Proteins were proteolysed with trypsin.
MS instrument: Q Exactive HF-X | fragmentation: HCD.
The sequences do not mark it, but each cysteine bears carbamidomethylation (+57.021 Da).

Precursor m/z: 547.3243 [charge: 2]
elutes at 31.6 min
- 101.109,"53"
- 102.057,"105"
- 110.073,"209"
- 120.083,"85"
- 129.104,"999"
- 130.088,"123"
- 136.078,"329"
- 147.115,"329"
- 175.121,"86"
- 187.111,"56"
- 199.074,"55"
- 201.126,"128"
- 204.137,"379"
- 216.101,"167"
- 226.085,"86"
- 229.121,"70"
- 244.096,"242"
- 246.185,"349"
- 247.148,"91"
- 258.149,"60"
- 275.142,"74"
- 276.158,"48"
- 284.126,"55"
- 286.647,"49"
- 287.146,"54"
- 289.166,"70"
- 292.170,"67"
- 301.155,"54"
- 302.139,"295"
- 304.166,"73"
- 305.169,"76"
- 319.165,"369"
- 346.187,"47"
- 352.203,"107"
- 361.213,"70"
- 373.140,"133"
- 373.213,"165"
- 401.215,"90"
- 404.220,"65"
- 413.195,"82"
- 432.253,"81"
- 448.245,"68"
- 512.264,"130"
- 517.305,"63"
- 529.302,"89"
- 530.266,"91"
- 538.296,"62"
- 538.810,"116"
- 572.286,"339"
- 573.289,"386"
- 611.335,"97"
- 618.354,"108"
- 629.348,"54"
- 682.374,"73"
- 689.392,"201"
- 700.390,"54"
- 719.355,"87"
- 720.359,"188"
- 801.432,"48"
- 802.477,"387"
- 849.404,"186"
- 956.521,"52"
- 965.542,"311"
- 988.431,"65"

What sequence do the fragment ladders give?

Precursor (2+) at m/z 547.3243: neutral mass 1092.634 Da.

y ladder as read from the C-terminus, with water plus a proton (19.018) as the base:
y1 147.115: +128.097 = K
y2 276.158: +129.043 = E
y3 404.220: +128.062 = Q
y4 517.305: +113.085 = L/I
y5 618.354: +101.049 = T
y6 689.392: +71.038 = A
y7 802.477: +113.085 = L/I
y8 965.542: +163.065 = Y
How far from the last y ion to MH+? 128.10 = K

The peptide KYLATLQEK is the match, with a theoretical mass of 1092.618 Da. These steps cannot tell L from I.

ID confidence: high, 99%
Fragment assignments:
a1 101.109
E immonium 102.057
y1-H2O 129.104
y1-NH3 130.088
Y immonium 136.078
y1 147.115
y2-H2O 258.149
b2-NH3 275.142
y2 276.158
b2 292.170
y3 404.220
y4 517.305
precursor-NH3++ 538.810
y5 618.354
y6 689.392
y7 802.477
y8 965.542